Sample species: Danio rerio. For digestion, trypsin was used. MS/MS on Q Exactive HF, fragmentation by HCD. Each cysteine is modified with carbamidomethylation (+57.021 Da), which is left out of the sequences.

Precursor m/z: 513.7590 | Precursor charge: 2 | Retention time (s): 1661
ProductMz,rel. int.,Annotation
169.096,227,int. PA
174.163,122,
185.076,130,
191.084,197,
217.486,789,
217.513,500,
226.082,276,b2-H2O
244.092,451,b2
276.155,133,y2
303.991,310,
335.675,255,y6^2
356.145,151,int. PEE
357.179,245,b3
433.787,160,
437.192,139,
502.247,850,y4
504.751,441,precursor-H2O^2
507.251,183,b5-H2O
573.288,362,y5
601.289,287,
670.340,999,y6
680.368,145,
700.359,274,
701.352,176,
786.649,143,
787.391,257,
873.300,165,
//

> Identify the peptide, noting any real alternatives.
QDLPAPEEK (near certain)

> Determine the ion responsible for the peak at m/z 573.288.
The signal at m/z 573.288 is annotated y5: the last 5 residues (APEEK), charge 1+.

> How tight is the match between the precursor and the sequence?
With a calculated m/z of 513.7587, the error comes to +0.5 ppm.

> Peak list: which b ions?
b2 and b3.

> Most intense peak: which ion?
The peak at m/z 670.340 is assigned to y6, which represents the last 6 residues (PAPEEK), charge 1+.